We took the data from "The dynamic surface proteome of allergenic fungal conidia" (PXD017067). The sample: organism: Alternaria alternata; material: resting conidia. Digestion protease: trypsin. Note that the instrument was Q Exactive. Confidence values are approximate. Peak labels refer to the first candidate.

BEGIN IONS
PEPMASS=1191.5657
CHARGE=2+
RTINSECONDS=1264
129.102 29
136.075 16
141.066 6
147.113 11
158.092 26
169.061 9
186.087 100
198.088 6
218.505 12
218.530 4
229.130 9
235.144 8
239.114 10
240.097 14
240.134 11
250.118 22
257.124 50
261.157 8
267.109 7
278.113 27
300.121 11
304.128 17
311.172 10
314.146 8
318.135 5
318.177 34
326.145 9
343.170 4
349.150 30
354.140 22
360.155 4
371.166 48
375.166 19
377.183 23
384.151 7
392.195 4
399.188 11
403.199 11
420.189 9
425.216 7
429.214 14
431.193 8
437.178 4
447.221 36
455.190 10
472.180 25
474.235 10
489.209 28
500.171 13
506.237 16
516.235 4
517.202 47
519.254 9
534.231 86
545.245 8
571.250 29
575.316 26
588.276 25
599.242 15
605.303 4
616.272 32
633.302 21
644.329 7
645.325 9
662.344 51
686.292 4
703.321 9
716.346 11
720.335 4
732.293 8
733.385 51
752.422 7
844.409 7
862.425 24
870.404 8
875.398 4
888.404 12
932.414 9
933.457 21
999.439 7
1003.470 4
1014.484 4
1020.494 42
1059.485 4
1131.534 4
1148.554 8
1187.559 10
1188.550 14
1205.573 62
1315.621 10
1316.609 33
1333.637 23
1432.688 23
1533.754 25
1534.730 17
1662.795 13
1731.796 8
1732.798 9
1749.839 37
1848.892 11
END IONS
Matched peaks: 129.102: y1-H2O | 136.075: Y immonium | 147.113: y1 | 158.092: a2 | 169.061: b2-NH3 | 186.087: b2 | 229.130: a3 | 239.114: b3-H2O | 240.097: b3-NH3 | 250.118: NY-CO internal | 257.124: b3 | 261.157: y2 | 278.113: NY internal | 314.146: QGQ internal | 318.177: y3 | 343.170: a4 | 349.150: ANY internal | 354.140: b4-NH3 | 371.166: b4 | 377.183: NYV internal | 420.189: AANY internal | 429.214: y4-H2O | 447.221: y4 | 506.237: a5 | 517.202: b5-NH3 | 534.231: b5 | 575.316: y5 | 605.303: a6 | 616.272: b6-NH3 | 633.302: b6 | 644.329: y6-H2O | 645.325: y6-NH3 | 662.344: y6 | 720.335: b7 | 733.385: y7 | 844.409: y8-H2O | 862.425: y8 | 932.414: b9-H2O | 933.457: y9 | 1003.470: y10-NH3 | 1020.494: y10 | 1131.534: y11-NH3 | 1148.554: y11 | 1187.559: y12-H2O | 1188.550: y12-NH3 | 1205.573: y12 | 1315.621: y13-H2O | 1316.609: y13-NH3 | 1333.637: y13 | 1432.688: y14 | 1533.754: y15 | 1662.795: y16 | 1731.796: y17-H2O | 1732.798: y17-NH3 | 1749.839: y17 | 1848.892: y18
Leading candidate: NAANYVSETVQGQSAEASKEGNK, probability 99%
Modified residues: none; Chemical formula: C97H156N30O40; Precursor error: +3.1 ppm; Order not fixed by the main ion series: N1-A2